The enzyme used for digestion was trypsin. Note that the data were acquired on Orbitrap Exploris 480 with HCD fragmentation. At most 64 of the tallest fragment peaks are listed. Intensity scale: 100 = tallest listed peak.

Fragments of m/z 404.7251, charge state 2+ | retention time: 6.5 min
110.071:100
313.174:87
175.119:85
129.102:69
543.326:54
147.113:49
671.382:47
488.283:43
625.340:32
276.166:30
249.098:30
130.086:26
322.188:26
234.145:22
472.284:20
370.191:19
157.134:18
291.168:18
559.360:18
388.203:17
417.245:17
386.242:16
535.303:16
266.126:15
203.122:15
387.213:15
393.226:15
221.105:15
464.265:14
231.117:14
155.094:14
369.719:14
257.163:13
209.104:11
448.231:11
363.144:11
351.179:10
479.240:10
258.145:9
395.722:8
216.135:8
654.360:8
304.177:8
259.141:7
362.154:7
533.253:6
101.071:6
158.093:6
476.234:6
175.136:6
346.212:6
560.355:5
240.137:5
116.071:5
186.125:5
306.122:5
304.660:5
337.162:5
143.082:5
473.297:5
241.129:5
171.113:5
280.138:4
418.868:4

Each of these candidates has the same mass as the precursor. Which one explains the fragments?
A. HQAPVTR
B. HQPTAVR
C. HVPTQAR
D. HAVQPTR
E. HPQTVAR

Pick A, HQAPVTR. Series b and y, matched ions: 7 for A, 4 for B, 2 for C, 4 for D and 2 for E.

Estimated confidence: 99%
Assigned peaks: y1 175.119, y2 276.166, y4 472.284, y5 543.326, y6 671.382, b2 266.126, b3 337.162, y1-NH3 158.093, y2-NH3 259.141, y6-NH3 654.360, b2-NH3 249.098, precursor-H2O++ 395.722, imm Q 101.071, imm H 110.071